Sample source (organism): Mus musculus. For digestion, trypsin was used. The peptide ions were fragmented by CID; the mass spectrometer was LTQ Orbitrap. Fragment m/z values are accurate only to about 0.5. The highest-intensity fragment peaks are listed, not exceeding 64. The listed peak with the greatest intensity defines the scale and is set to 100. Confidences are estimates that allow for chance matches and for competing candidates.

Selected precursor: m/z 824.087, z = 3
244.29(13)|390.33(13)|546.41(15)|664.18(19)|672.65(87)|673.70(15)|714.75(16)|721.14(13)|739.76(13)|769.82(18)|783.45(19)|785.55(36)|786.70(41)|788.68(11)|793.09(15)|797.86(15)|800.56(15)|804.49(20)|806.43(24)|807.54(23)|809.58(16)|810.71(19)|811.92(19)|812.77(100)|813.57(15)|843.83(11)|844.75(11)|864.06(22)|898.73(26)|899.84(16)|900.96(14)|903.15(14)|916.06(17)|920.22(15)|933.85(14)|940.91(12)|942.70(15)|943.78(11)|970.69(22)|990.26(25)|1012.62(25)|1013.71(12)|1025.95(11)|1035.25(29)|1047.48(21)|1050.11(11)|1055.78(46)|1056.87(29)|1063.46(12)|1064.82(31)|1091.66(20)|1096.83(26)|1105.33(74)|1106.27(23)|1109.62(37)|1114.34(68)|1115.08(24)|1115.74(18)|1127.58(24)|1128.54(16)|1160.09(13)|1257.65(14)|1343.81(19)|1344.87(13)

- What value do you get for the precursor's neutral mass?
  (m/z − 1.00728) × 3 = 2469.239 Da.

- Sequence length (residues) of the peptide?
  It contains 23 residues.

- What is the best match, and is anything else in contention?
  EGSQETLAHSSPSFNLDTLLVPK (almost certain)

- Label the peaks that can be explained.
  672.65 (y12^2), 1105.33 (b21-18^2), 1114.34 (b21^2), 1055.78 (b20-18^2), 786.70 (b15^2), 1109.62 (b11-18), 785.55 (y7), 1064.82 (b20^2), 1035.25 (y19^2), 898.73 (y8), 1012.62 (y9), 1127.58 (b11), 970.69 (y18^2), 1343.81 (y12), 1128.54 (b11 M+1), 899.84 (y8 M+1), 920.22 (y17^2), 942.70 (b18-18^2), 1344.87 (y12 M+1), 244.29 (y2), 1013.71 (y9 M+1), 843.83 (b16^2)

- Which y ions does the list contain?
  y2, y7, y8, y9, y12, y17, y18 and y19.